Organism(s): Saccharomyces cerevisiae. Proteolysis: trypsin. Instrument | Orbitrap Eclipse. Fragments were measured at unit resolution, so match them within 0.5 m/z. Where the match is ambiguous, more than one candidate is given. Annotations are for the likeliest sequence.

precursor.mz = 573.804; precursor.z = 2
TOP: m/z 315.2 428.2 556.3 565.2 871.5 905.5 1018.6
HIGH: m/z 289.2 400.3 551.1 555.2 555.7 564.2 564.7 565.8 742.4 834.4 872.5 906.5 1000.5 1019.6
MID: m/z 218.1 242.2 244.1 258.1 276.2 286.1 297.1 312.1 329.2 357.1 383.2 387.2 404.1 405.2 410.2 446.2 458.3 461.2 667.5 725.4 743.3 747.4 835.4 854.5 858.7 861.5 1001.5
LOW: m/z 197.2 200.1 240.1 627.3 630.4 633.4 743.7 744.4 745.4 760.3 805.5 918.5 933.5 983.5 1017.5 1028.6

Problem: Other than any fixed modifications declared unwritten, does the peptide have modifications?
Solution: None to report.

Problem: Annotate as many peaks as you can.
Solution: 242.2 (b2), 258.1 (y2-H2O or b5²⁺), 276.2 (y2), 383.2 (b4-NH3), 387.2 (y3-H2O), 400.3 (b4), 405.2 (y3), 564.7 (precursor-H2O²⁺), 627.3 (b6), 633.4 (y5), 725.4 (b7-NH3), 742.4 (b7), 743.3 (b7 13C), 747.4 (y6), 834.4 (y7), 835.4 (y7 13C), 854.5 (b8-NH3), 871.5 (b8), 872.5 (b8 13C), 905.5 (y8), 906.5 (y8 13C), 983.5 (b9-NH3), 1000.5 (b9), 1018.6 (y9), 1019.6 (y9 13C)

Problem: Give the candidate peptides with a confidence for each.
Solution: KLASNLDEEK
Confidence: 99%